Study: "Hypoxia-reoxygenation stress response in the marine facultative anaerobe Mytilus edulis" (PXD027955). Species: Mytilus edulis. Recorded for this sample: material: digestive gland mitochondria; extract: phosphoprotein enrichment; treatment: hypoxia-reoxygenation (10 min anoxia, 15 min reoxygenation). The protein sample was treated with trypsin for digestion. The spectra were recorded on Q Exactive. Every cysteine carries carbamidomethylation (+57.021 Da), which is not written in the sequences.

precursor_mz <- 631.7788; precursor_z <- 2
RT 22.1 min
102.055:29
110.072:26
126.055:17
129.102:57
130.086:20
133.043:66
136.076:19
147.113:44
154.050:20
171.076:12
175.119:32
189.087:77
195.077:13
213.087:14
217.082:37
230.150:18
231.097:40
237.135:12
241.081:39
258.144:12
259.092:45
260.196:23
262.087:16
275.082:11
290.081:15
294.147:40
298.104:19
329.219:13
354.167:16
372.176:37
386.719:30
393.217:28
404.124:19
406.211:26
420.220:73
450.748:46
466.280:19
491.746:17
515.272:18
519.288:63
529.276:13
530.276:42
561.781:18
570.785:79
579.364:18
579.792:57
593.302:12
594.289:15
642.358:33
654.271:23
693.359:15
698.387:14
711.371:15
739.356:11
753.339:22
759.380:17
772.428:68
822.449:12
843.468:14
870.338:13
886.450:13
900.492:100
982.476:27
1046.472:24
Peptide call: SECNELHVM(+15.99)K
Estimated confidence: high
Modified residues: oxidation on M9; Mass error: -0.0 ppm; Intensity explained: 34%; Bonds covered: 6 of 9; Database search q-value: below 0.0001; Source protein: DNAJC10 (MEDL_47764, A0A8S3TVC8); Species: Mytilus edulis
Annotated peaks:
102.055:29 = Imm-E
110.072:26 = Imm-H
126.055:17 = unknown
129.102:57 = y1-H2O
130.086:20 = y1-NH3
133.043:66 = Imm-C(cam)
136.076:19 = unknown
147.113:44 = y1
154.050:20 = unknown
171.076:12 = unknown
175.119:32 = unknown
189.087:77 = a2
195.077:13 = unknown
213.087:14 = unknown
217.082:37 = b2
230.150:18 = y2-CH4SO
231.097:40 = unknown
237.135:12 = unknown
241.081:39 = unknown
258.144:12 = unknown
259.092:45 = unknown
260.196:23 = unknown
262.087:16 = unknown
275.082:11 = unknown
290.081:15 = unknown
294.147:40 = y2
298.104:19 = unknown
329.219:13 = y3-CH4SO
354.167:16 = unknown
372.176:37 = unknown
386.719:30 = unknown
393.217:28 = y3
404.124:19 = unknown
406.211:26 = unknown
420.220:73 = unknown
450.748:46 = unknown
466.280:19 = y4-CH4SO
491.746:17 = unknown
515.272:18 = unknown
519.288:63 = unknown
529.276:13 = unknown
530.276:42 = y4
561.781:18 = unknown
570.785:79 = unknown
579.364:18 = y5-CH4SO
579.792:57 = unknown
593.302:12 = unknown
594.289:15 = unknown
642.358:33 = unknown
654.271:23 = unknown
693.359:15 = unknown
698.387:14 = unknown
711.371:15 = unknown
739.356:11 = unknown
753.339:22 = unknown
759.380:17 = unknown
772.428:68 = unknown
822.449:12 = y7-CH4SO
843.468:14 = unknown
870.338:13 = b7
886.450:13 = y7
900.492:100 = unknown
982.476:27 = y8-CH4SO
1046.472:24 = y8